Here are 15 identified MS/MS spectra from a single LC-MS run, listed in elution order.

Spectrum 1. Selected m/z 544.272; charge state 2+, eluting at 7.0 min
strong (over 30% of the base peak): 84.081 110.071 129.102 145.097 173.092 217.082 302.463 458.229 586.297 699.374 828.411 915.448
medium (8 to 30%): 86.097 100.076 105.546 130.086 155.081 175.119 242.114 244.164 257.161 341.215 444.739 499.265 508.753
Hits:
1) ATSELSSHQK (99%)
Calculated monoisotopic mass: 1086.5306 Da | Intensity explained: 84% | Bonds covered: 6 of 9 | Species: Nasonia vitripennis | Observed mass: 1086.529 Da
Fragment annotation: 499.27 (y4) | 586.30 (y5) | 699.37 (y6) | 828.41 (y7) | 915.45 (y8) | 458.23 (y8++) | 508.75 (y9++) | 173.09 (b2) | 129.10 (y1-H2O) | 130.09 (y1-NH3) | 257.16 (y2-H2O) | 155.08 (b2-H2O) | 242.11 (b3-H2O) | 145.10 (a2) | 217.08 (SE internal) | 84.08 (imm(K-NH3)) | 86.10 (imm(L/I)) | 110.07 (imm(H))

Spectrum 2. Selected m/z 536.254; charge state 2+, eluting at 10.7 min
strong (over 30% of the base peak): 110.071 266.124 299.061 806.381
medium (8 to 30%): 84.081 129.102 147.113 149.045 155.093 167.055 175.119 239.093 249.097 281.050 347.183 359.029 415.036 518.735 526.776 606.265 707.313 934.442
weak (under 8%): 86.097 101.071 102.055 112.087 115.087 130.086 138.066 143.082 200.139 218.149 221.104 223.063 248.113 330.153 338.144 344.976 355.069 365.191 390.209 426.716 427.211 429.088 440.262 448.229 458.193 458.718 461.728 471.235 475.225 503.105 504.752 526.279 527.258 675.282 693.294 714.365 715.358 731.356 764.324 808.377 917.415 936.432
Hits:
1) HQVTMNADR (99%)
Calculated monoisotopic mass: 1070.4927 Da | Intensity explained: 42% | Bonds covered: 6 of 8 | Species: Nasonia vitripennis | Observed mass: 1070.493 Da
Fragment annotation: 175.12 (y1) | 475.23 (y4) | 606.27 (y5) | 707.31 (y6) | 806.38 (y7) | 934.44 (y8) | 266.12 (b2) | 365.19 (b3) | 917.42 (y8-NH3) | 458.72 (y8-H2O++) | 248.11 (b2-H2O) | 249.10 (b2-NH3) | 347.18 (b3-H2O) | 448.23 (b4-H2O) | 101.07 (imm(Q)) | 110.07 (imm(H)) | 112.09 (imm(R-NH3))

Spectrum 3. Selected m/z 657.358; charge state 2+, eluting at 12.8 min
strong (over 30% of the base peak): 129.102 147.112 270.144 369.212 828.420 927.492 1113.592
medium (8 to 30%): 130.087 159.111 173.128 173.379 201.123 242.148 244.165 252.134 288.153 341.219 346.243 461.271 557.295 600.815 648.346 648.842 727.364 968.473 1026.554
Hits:
1) LSSVVTEHDAKK (99%)
Calculated monoisotopic mass: 1312.6987 Da | Intensity explained: 91% | Bonds covered: 9 of 11 | Observed mass: 1312.701 Da
Fragment annotation: 147.11 (y1) | 346.24 (y3) | 461.27 (y4) | 727.36 (y6) | 828.42 (y7) | 927.49 (y8) | 1026.55 (y9) | 1113.59 (y10) | 557.30 (y10++) | 600.82 (y11++) | 201.12 (b2) | 288.15 (b3) | 968.47 (b9) | 129.10 (y1-H2O) | 130.09 (y1-NH3) | 270.14 (b3-H2O) | 369.21 (b4-H2O) | 173.13 (a2) | 648.35 (prec-H2O++) | 648.84 (prec-NH3++)

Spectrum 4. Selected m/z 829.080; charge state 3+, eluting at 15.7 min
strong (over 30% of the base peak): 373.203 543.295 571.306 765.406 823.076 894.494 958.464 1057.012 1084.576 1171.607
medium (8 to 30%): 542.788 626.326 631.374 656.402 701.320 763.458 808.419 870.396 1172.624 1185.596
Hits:
1) RKPEDEDTETLSPC(cam)KKPTPEK (90%)
Calculated monoisotopic mass: 2484.2166 Da | Intensity explained: 60% | Bonds covered: 6 of 20 | Species: Nasonia vitripennis | Observed mass: 2484.218 Da
Fragment annotation: 373.20 (y3) | 571.31 (y5) | 1084.58 (y9) | 542.79 (y9++) | 1171.61 (y10) | 808.42 (y14++) | 626.33 (b5) | 870.40 (b7) | 701.32 (b12++) | 1057.01 (b18++) | 823.08 (prec-H2O+++)

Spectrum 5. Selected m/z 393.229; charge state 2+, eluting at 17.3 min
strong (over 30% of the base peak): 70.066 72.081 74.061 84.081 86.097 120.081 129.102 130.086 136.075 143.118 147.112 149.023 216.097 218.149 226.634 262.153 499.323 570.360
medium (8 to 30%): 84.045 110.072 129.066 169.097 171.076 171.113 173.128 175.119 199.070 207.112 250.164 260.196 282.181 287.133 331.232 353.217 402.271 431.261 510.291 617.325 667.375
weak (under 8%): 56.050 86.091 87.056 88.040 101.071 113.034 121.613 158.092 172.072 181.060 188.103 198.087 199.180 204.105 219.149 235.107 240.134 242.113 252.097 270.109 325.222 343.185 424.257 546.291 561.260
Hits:
1) TNAPALAK (99%)
Calculated monoisotopic mass: 784.4443 Da | Intensity explained: 58% | Bonds covered: 6 of 7 | Species: Nasonia vitripennis | Observed mass: 784.443 Da
Fragment annotation: 147.11 (y1) | 218.15 (y2) | 331.23 (y3) | 402.27 (y4) | 499.32 (y5) | 250.16 (y5++) | 570.36 (y6) | 216.10 (b2) | 287.13 (b3) | 129.10 (y1-H2O) | 130.09 (y1-NH3) | 667.38 (y7-NH3) | 198.09 (b2-H2O) | 199.07 (b2-NH3) | 270.11 (b3-NH3) | 74.06 (a1) | 188.10 (a2) | 169.10 (AP internal) | 240.13 (APA internal) | 282.18 (PAL internal) | 353.22 (APAL internal) | 70.07 (imm(P)) | 84.08 (imm(K-NH3)) | 86.10 (imm(L/I)) | 87.06 (imm(N))

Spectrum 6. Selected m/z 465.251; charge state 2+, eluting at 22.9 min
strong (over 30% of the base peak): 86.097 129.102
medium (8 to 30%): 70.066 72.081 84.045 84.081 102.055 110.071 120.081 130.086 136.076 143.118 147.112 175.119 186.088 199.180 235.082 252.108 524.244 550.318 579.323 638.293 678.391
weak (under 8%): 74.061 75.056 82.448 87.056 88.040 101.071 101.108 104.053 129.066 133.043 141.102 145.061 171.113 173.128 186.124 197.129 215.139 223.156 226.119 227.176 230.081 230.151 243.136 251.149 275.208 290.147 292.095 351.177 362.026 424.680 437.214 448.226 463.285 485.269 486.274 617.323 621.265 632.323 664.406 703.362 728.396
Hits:
1) NHVLFSGR (85%)
Calculated monoisotopic mass: 928.4879 Da | Intensity explained: 38% | Bonds covered: 3 of 7 | Species: Nasonia vitripennis | Observed mass: 928.487 Da
Fragment annotation: 175.12 (y1) | 579.32 (y5) | 678.39 (y6) | 252.11 (b2) | 351.18 (b3) | 448.23 (y4-H2O) | 235.08 (b2-NH3) | 87.06 (a1) | 72.08 (imm(V)) | 86.10 (imm(L/I)) | 110.07 (imm(H)) | 120.08 (imm(F))

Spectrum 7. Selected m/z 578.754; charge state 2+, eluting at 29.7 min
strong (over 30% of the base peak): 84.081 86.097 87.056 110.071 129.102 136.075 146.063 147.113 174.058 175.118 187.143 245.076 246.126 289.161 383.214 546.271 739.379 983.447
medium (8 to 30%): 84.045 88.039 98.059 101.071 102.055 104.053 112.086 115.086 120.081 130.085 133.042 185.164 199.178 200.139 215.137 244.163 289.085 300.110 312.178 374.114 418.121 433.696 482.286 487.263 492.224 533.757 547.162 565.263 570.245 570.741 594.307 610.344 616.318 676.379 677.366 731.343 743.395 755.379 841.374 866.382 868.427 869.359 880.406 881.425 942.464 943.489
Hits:
1) (ac)-MDEEQVAHR (99%)
Calculated monoisotopic mass: 1155.4979 Da | Intensity explained: 35% | Bonds covered: 8 of 8 | Species: Nasonia vitripennis | Observed mass: 1155.493 Da
Fragment annotation: 175.12 (y1) | 312.18 (y2) | 383.21 (y3) | 482.29 (y4) | 610.34 (y5) | 739.38 (y6) | 868.43 (y7) | 983.45 (y8) | 492.22 (y8++) | 174.06 (b1) | 289.09 (b2) | 418.12 (b3) | 547.16 (b4) | 146.06 (a1) | 570.25 (prec-NH3++) | 84.05 (imm(E-H2O)) | 88.04 (imm(D)) | 101.07 (imm(Q)) | 102.06 (imm(E)) | 104.05 (imm(M)) | 110.07 (imm(H)) | 112.09 (imm(R-NH3))

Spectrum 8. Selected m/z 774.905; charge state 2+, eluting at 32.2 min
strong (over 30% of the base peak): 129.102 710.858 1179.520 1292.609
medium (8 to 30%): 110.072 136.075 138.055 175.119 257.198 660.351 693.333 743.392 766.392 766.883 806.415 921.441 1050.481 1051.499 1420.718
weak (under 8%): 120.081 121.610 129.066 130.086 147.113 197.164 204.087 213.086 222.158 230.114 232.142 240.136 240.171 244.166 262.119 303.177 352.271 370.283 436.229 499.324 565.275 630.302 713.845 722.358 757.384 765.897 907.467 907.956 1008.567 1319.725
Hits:
1) KKLEEDIQEFNR (99%)
Calculated monoisotopic mass: 1547.7944 Da | Intensity explained: 58% | Bonds covered: 10 of 11 | Species: Nasonia vitripennis | Observed mass: 1547.795 Da
Fragment annotation: 175.12 (y1) | 436.23 (y3) | 565.28 (y4) | 693.33 (y5) | 806.42 (y6) | 921.44 (y7) | 1050.48 (y8) | 1179.52 (y9) | 1292.61 (y10) | 1420.72 (y11) | 710.86 (y11++) | 257.20 (b2) | 370.28 (b3) | 499.32 (b4) | 743.39 (b6) | 240.17 (b2-NH3) | 352.27 (b3-H2O) | 765.90 (prec-H2O++) | 766.39 (prec-NH3++) | 262.12 (FN internal) | 120.08 (imm(F))

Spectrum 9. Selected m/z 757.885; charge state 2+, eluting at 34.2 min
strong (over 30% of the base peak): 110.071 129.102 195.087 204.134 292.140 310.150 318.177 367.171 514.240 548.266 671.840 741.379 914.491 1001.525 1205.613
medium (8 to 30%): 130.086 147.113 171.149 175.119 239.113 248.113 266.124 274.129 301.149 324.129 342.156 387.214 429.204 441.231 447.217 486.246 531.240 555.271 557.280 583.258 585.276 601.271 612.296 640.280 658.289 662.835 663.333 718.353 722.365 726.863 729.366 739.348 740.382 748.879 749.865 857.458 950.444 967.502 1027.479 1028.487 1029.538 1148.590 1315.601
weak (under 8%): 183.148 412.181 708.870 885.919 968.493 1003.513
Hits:
1) ATHGFSGVPITENGK (99%)
Calculated monoisotopic mass: 1513.7525 Da | Intensity explained: 76% | Bonds covered: 12 of 14 | Species: Nasonia vitripennis | Observed mass: 1513.755 Da
Fragment annotation: 147.11 (y1) | 204.13 (y2) | 318.18 (y3) | 447.22 (y4) | 548.27 (y5) | 914.49 (y9) | 1001.53 (y10) | 1148.59 (y11) | 1205.61 (y12) | 671.84 (y13++) | 722.37 (y14++) | 310.15 (b3) | 367.17 (b4) | 514.24 (b5) | 601.27 (b6) | 658.29 (b7) | 967.50 (b10) | 129.10 (y1-H2O) | 130.09 (y1-NH3) | 301.15 (y3-NH3) | 429.20 (y4-H2O) | 531.24 (y5-NH3) | 741.38 (y7-NH3) | 662.84 (y13-H2O++) | 292.14 (b3-H2O) | 583.26 (b6-H2O) | 640.28 (b7-H2O) | 739.35 (b8-H2O) | 486.25 (a5) | 748.88 (prec-H2O++) | 195.09 (HG internal) | 239.11 (TH internal) | 342.16 (HGF internal) | 441.23 (PITE internal) | 612.30 (PITENG internal) | 110.07 (imm(H)) | 663.33 (y13-H2O++ M+1)

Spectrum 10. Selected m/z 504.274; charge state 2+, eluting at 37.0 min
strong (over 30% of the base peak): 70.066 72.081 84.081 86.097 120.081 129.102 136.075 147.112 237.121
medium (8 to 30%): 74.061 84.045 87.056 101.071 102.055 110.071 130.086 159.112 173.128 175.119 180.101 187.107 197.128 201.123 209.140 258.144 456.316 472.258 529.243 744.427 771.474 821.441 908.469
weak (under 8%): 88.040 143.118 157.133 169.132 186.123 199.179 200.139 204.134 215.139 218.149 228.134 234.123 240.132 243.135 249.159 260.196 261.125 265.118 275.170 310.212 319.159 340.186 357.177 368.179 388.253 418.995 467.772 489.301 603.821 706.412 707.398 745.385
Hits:
1) VSDSYPVIK (99%)
Calculated monoisotopic mass: 1006.5335 Da | Intensity explained: 54% | Bonds covered: 6 of 8 | Species: Nasonia vitripennis | Observed mass: 1006.533 Da
Fragment annotation: 147.11 (y1) | 260.20 (y2) | 456.32 (y4) | 706.41 (y6) | 821.44 (y7) | 908.47 (y8) | 187.11 (b2) | 129.10 (y1-H2O) | 130.09 (y1-NH3) | 159.11 (a2) | 169.13 (PV-CO internal) | 197.13 (PV internal) | 261.13 (YP internal) | 310.21 (PVI internal) | 70.07 (imm(P)) | 72.08 (imm(V)) | 84.08 (imm(K-NH3)) | 86.10 (imm(L/I)) | 88.04 (imm(D)) | 136.08 (imm(Y))

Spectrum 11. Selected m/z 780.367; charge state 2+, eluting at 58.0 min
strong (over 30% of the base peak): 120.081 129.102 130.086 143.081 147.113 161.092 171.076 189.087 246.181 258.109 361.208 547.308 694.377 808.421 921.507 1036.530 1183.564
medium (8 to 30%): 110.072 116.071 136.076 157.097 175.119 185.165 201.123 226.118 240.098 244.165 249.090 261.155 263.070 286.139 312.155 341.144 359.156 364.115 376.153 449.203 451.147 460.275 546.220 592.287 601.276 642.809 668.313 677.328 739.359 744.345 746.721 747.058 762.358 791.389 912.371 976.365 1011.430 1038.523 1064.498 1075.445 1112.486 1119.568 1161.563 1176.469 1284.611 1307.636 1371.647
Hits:
1) STSTM(ox)DLNFSVDVK (99%)
Calculated monoisotopic mass: 1558.7185 Da | Intensity explained: 69% | Bonds covered: 12 of 13 | Species: Nasonia vitripennis | Observed mass: 1558.719 Da
Fragment annotation: 147.11 (y1) | 246.18 (y2) | 361.21 (y3) | 460.28 (y4) | 547.31 (y5) | 694.38 (y6) | 808.42 (y7) | 921.51 (y8) | 1036.53 (y9) | 1183.56 (y10) | 592.29 (y10++) | 1284.61 (y11) | 642.81 (y11++) | 1371.65 (y12) | 189.09 (b2) | 129.10 (y1-H2O) | 130.09 (y1-NH3) | 791.39 (y7-NH3) | 1119.57 (y10-CH4SO) | 171.08 (b2-H2O) | 258.11 (b3-H2O) | 359.16 (b4-H2O) | 161.09 (a2) | 249.09 (TM(ox) internal) | 263.07 (M(ox)D internal) | 364.12 (TM(ox)D internal) | 376.15 (M(ox)DL internal) | 449.20 (FSVD internal) | 451.15 (STM(ox)D internal) | 120.08 (imm(F))

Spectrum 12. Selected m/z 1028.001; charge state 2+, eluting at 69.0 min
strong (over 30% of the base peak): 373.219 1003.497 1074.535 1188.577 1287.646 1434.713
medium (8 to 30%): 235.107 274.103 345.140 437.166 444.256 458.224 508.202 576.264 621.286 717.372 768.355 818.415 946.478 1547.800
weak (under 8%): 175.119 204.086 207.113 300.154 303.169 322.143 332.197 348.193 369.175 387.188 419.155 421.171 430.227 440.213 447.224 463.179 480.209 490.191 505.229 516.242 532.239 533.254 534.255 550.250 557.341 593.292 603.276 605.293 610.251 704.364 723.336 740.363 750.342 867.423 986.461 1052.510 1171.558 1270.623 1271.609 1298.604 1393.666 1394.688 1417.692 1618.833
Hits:
1) YASDALFVNAGQTC(cam)IAPTR (99%)
Calculated monoisotopic mass: 2053.9891 Da | Intensity explained: 84% | Bonds covered: 15 of 18 | Species: Nasonia vitripennis | Observed mass: 2053.987 Da
Fragment annotation: 175.12 (y1) | 373.22 (y3) | 444.26 (y4) | 557.34 (y5) | 717.37 (y6) | 818.42 (y7) | 946.48 (y8) | 1003.50 (y9) | 1074.54 (y10) | 1188.58 (y11) | 1287.65 (y12) | 1434.71 (y13) | 1547.80 (y14) | 1618.83 (y15) | 235.11 (b2) | 437.17 (b4) | 508.20 (b5) | 621.29 (b6) | 768.36 (b7) | 867.42 (b8) | 1052.51 (b10) | 1171.56 (y11-NH3) | 1270.62 (y12-NH3) | 1417.69 (y13-NH3) | 419.16 (b4-H2O) | 490.19 (b5-H2O) | 603.28 (b6-H2O) | 750.34 (b7-H2O) | 207.11 (a2) | 480.21 (a5) | 593.29 (a6) | 740.36 (a7) | 274.10 (ASD internal) | 300.15 (DAL internal) | 332.20 (ALF internal) | 345.14 (ASDA internal) | 387.19 (SDAL internal) | 447.22 (DALF internal)

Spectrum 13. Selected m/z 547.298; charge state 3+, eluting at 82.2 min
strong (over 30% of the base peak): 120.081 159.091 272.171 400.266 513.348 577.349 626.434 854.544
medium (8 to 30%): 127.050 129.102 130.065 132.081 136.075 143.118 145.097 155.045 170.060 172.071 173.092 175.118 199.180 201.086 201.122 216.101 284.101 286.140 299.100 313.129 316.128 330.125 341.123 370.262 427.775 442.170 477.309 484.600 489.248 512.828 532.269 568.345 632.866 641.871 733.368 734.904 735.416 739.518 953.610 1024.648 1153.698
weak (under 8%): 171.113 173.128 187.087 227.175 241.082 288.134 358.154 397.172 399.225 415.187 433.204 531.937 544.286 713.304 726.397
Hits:
1) GNWEEAVDLILKPR (99%)
Calculated monoisotopic mass: 1638.8730 Da | Intensity explained: 71% | Bonds covered: 12 of 13 | Species: Nasonia vitripennis | Observed mass: 1638.872 Da
Fragment annotation: 175.12 (y1) | 272.17 (y2) | 400.27 (y3) | 513.35 (y4) | 626.43 (y5) | 739.52 (y6) | 370.26 (y6++) | 854.54 (y7) | 427.78 (y7++) | 953.61 (y8) | 477.31 (y8++) | 1024.65 (y9) | 512.83 (y9++) | 1153.70 (y10) | 577.35 (y10++) | 641.87 (y11++) | 734.90 (y12++) | 172.07 (b2) | 358.15 (b3) | 568.35 (y10-H2O++) | 632.87 (y11-H2O++) | 726.40 (y12-NH3++) | 155.05 (b2-NH3) | 341.12 (b3-NH3) | 143.12 (AV-CO internal) | 171.11 (AV internal) | 173.09 (EA-CO internal) | 199.18 (LI-CO internal) | 201.09 (EA internal) | 227.18 (LI internal) | 286.14 (AVD internal) | 288.13 (WE-CO internal) | 316.13 (WE internal) | 399.23 (AVDL internal) | 159.09 (imm(W))

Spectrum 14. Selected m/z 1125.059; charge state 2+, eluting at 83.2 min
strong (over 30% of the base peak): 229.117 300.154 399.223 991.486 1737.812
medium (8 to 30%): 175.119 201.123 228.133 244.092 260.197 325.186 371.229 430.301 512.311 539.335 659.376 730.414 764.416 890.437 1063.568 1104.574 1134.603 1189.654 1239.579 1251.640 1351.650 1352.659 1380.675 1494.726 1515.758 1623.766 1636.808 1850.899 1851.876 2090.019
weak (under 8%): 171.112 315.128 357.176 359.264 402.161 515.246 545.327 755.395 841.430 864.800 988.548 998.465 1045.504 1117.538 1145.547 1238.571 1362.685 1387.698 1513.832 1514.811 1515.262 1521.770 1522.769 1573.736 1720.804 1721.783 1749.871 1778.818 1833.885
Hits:
1) DIAVINENEFLTC(cam)ANDAVIK (99%)
Calculated monoisotopic mass: 2248.1045 Da | Intensity explained: 68% | Bonds covered: 17 of 19 | Species: Nasonia vitripennis | Observed mass: 2248.103 Da
Fragment annotation: 260.20 (y2) | 359.26 (y3) | 430.30 (y4) | 545.33 (y5) | 659.38 (y6) | 730.41 (y7) | 890.44 (y8) | 991.49 (y9) | 1104.57 (y10) | 1251.64 (y11) | 1380.68 (y12) | 1494.73 (y13) | 1623.77 (y14) | 1737.81 (y15) | 1850.90 (y16) | 229.12 (b2) | 300.15 (b3) | 399.22 (b4) | 512.31 (b5) | 755.40 (b7) | 998.47 (b9) | 1145.55 (b10) | 1362.69 (y12-H2O) | 1833.89 (y16-NH3) | 1573.74 (b14-NH3) | 201.12 (a2) | 371.23 (a4) | 171.11 (AV internal) | 228.13 (IN internal) | 244.09 (NE internal) | 357.18 (INE internal)

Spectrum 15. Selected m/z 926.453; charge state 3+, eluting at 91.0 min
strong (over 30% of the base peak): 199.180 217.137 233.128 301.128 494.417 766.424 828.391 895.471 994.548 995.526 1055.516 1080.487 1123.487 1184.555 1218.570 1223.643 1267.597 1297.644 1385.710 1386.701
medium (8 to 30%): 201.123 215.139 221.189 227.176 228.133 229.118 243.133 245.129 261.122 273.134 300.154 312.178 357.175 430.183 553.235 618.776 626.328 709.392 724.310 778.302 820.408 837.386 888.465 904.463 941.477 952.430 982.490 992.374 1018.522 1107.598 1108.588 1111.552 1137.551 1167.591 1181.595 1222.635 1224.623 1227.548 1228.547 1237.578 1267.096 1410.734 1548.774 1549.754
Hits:
1) MIPYC(cam)DEIMTLLLENLSDNTVHR (90%)
Calculated monoisotopic mass: 2776.3234 Da | Intensity explained: 31% | Bonds covered: 10 of 22 | Observed mass: 2776.337 Da
Fragment annotation: 312.18 (y2) | 626.33 (y5) | 828.39 (y7) | 941.48 (y8) | 1055.52 (y9) | 1184.56 (y10) | 1297.64 (y11) | 1410.73 (y12) | 1218.57 (y20++) | 1267.10 (y21++) | 245.13 (b2) | 217.14 (a2) | 357.18 (LEN internal) | 778.30 (PYC(cam)DEI internal) | 1267.60 (y21++ M+1)

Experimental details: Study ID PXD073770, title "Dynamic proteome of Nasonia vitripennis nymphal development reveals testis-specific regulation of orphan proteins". The sample was taken from Nasonia vitripennis. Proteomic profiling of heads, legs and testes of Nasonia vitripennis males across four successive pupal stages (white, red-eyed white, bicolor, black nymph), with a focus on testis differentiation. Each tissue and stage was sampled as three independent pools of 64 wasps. Peptides were produced with trypsin as the protease. For these measurements the instrument was Q Exactive HF.